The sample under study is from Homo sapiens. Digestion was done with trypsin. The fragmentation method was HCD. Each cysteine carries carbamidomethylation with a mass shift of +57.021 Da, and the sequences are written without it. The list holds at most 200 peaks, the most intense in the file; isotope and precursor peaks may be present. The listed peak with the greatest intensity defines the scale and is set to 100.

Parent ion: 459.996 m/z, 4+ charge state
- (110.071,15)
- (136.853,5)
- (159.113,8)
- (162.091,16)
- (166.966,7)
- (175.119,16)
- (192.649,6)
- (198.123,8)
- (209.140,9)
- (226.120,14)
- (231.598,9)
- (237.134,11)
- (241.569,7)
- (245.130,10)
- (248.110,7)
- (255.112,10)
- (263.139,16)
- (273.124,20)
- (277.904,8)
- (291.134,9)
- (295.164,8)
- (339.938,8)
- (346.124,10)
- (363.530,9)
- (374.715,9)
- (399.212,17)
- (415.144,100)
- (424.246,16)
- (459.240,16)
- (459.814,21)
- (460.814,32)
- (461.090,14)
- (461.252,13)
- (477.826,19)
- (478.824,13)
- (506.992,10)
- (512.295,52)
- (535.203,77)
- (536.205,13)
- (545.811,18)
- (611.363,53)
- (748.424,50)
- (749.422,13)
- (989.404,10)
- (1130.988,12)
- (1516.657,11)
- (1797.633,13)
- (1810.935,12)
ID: (+42.01)-FTEDLVGSVVHVLSHR
Estimated confidence: very strong, 99%
Runners-up: none
Modified residues: acetylation on the N-terminus
Calculated monoisotopic mass: 1835.9530 Da
Source protein: MTOR-associated protein MEAK7 (MEAK7, Q6P9B6)
Neutral mass: 1835.955 Da
Residues the ladder does not order: F1-T2, E3-D4, L5-V6, G7-V9, S14-H15
Peaks accounted for: imm. H 110.071, a1 162.091, y1 175.119, internal-VH-CO 209.140, internal-VH 237.134, a2 263.139, b2-H2O 273.124, b2 291.134, internal-TED 346.124, y6²⁺ 374.715, y3 399.212, y7²⁺ 424.246, y4 512.295, b4 535.203, b4 isotope 536.205, y10²⁺ 545.811, y5 611.363, y6 748.424, y6 isotope 749.422